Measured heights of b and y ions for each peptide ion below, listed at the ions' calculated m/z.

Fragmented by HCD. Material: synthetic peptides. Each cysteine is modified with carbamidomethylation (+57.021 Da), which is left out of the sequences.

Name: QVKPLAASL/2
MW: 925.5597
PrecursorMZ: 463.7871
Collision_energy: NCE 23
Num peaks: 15
132.102 380 y1
219.134 999 y2
228.134 70 b2
290.171 100 y3
319.205 20 b6++
354.724 100 b7++
361.208 20 y4
398.240 230 b8++
566.366 30 b5
571.345 40 y6
637.403 150 b6
699.440 200 y7
708.440 440 b7
795.472 230 b8
798.508 30 y8

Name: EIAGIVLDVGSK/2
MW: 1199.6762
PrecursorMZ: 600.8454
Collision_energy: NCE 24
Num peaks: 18
234.145 20 y2
243.134 250 b2
291.166 70 y3
314.171 60 b3
359.211 10 y7++
371.193 110 b4
390.235 80 y4
415.753 30 y8++
444.263 10 y9++
479.782 70 y10++
484.277 90 b5
505.262 130 y5
583.345 40 b6
618.346 380 y6
717.414 999 y7
830.498 130 y8
887.520 360 y9
958.557 719 y10

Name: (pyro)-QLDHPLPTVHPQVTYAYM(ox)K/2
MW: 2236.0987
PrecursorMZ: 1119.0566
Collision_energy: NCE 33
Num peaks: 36
147.113 40 y1
294.148 230 y2
457.212 160 y3
477.209 999 b4
528.249 110 y4
561.291 50 b10++
574.262 150 b5
627.303 70 y10++
673.846 100 b12++
687.346 519 b6
691.312 50 y5
723.380 90 b13++
773.904 90 b14++
775.887 30 y13++
792.360 50 y6
832.429 30 y14++
855.436 100 b15++
880.956 20 y15++
885.446 30 b8
890.954 170 b16++
949.485 30 y16++
972.486 30 b17++
984.515 100 b9
1046.004 10 b18++
1116.539 130 y9
1121.574 260 b10
1253.598 30 y10
1346.685 30 b12
1352.667 10 y11
1445.754 30 b13
1546.801 20 b14
1550.767 90 y13
1663.851 10 y14
1709.865 20 b15
1760.904 20 y15
1780.902 20 b16